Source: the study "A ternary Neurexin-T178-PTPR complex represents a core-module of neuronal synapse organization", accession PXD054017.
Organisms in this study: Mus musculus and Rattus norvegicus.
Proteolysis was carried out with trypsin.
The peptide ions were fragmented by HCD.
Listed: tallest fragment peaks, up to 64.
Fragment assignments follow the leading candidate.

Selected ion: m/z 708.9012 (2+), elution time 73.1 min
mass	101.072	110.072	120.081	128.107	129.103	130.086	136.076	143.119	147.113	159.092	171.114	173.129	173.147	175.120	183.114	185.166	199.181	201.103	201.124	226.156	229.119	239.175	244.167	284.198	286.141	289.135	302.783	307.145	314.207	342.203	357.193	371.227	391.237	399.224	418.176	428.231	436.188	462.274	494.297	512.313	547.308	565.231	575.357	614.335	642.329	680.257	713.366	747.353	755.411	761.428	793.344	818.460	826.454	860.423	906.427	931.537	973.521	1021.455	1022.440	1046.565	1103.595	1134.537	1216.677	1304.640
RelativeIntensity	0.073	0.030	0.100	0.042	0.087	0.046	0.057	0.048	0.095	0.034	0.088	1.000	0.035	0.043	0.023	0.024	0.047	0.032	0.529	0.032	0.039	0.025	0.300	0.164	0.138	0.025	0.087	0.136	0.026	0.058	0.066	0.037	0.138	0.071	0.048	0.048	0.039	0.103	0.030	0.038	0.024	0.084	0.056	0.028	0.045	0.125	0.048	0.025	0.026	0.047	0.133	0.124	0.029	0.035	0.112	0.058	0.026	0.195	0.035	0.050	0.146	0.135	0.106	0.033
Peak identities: y1 +K (147.113), y2 +P (244.167), y3 +F (391.237), y4 +A (462.274), y5 +I (575.357), y6 +W (761.428), y7 +G (818.460), y8 +L (931.537), y9 +D (1046.565), y10 +G (1103.595), y11 +L (1216.677), b2 +TV (201.124), b3 +L (314.207), b4 +G (371.227), y1-H2O (129.103), y1-NH3 (130.086), y2-H2O (226.156), b2-H2O (183.114), a2 (173.129), int DL (229.119), int LGD (286.141), int LGW (357.193), int LGDL (399.224), int GWIA (428.231), imm F (120.081), imm W (159.092)
Call: TVLGDLGWIAFPK
Confidence: firm
Chemical formula: C69H105N15O17; Theoretical neutral mass: 1415.7813 Da; Precursor mass error: +4.6 ppm; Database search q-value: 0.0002; Source protein: Ephrin type-A receptor 5 (Epha5, P54757); Organism: Rattus norvegicus
Further peaks fit a co-eluting peptide: LGILDLLDEEC[Carbamidomethyl]K [z=2] - b2 (171.114), b3 (284.198), y2 (307.145), y3 (436.188), y4 (565.231), y5 (680.257), y6 (793.344), y7 (906.427), y8 (1021.455), y9 (1134.537), y11 (1304.640)